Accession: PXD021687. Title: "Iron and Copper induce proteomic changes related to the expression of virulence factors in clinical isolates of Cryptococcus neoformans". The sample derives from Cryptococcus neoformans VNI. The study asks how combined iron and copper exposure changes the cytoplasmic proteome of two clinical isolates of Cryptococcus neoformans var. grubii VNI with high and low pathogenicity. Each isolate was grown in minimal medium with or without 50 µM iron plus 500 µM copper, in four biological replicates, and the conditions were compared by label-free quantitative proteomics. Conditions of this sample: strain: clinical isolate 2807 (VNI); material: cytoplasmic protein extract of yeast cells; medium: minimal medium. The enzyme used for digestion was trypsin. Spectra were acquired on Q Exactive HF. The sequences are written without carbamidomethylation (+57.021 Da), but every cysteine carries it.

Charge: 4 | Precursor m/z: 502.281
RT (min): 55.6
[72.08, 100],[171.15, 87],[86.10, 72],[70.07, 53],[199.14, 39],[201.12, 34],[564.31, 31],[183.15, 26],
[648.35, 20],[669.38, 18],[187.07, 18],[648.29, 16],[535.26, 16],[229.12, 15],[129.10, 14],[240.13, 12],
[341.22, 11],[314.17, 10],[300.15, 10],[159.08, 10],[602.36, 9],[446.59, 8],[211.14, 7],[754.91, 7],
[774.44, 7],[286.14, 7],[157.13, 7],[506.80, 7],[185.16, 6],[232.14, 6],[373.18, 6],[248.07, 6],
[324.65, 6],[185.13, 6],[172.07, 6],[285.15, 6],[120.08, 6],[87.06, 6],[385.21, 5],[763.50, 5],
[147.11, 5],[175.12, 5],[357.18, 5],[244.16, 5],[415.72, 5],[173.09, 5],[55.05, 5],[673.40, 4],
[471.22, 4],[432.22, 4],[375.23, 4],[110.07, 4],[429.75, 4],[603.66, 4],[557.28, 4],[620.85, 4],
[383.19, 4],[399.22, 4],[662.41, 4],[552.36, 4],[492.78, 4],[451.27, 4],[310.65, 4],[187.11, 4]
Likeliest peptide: VVDALGNPIDGKGPIKAEGR
Match confidence: almost certain
PTMs: none
Bonds covered: 12 of 19
Observed mass: 2005.095 Da
Residues whose order the peaks leave open: G6-N7, G11-P14, I15-K16, A17-E18
Fragment annotation: y1 175.12; y2 232.14; y4 432.22; y6 673.40; y10 2+ 506.80; y11 2+ 564.31; y12 2+ 620.85; y13 2+ 669.38; y13 3+ 446.59; y15 2+ 754.91; b2 199.14; b3 314.17; b4 385.21; a2 171.15; AL-CO internal 157.13; DA-CO internal 159.08; GN internal 172.07; PI-CO internal 183.15; AL internal 185.13; DA internal 187.07; ID-CO internal 201.12; PI internal 211.14; ID internal 229.12; LGN internal 285.15; VDA internal 286.14; DAL internal 300.15; DALG internal 357.18; PIDG internal 383.19; VDAL internal 399.22; imm. P 70.07; imm. V 72.08; imm. L/I 86.10; imm. N 87.06
Probably co-isolated: YRPACPIICVTR, 3+, precursor 502.59. Ions: y3 375.23; y4 535.26; b5 648.29; y5 648.35